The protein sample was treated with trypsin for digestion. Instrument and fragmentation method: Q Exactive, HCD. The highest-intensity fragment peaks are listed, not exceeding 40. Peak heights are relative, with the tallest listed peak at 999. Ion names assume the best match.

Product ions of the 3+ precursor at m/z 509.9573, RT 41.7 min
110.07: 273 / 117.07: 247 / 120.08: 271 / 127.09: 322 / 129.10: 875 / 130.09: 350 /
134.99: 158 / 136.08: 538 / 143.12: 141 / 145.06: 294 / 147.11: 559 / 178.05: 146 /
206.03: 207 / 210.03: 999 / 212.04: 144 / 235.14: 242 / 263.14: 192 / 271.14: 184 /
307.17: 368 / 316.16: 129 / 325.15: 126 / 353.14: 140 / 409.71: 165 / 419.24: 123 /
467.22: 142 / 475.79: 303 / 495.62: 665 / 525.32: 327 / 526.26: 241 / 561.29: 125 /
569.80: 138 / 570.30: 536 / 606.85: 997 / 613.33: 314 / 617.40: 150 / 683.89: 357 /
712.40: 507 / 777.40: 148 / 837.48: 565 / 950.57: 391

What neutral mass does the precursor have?
A neutral mass of 1526.850 Da follows from (m/z − 1.00728) × 3.

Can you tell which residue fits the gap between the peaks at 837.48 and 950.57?
It works out to 113.09, which fits leucine or isoleucine (L/I) (residue mass 113.08).

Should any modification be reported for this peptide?
Yes, the peptide has carbamylation on K3.

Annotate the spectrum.
147.11 y(1) | 617.40 y(5) | 837.48 y(7) | 419.24 y(7)^2 | 950.57 y(8) | 475.79 y(8)^2 | 525.32 y(9)^2 | 606.85 y(10)^2 | 145.06 b(2) | 316.16 b(3) | 129.10 y(1)-18 | 130.09 y(1)-17 | 683.89 y(11)-17^2 | 712.40 y(12)-17^2 | 117.07 a(2) | 235.14 internal YV-28 | 263.14 internal YV | 136.08 Imm-Y

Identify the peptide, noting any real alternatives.
1. SGK(carb)YVLGYKQTLK - high, 90%

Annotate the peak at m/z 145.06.
The peak at m/z 145.06 is the ion b(2), which here means the first 2 residues (SG), charge 1+.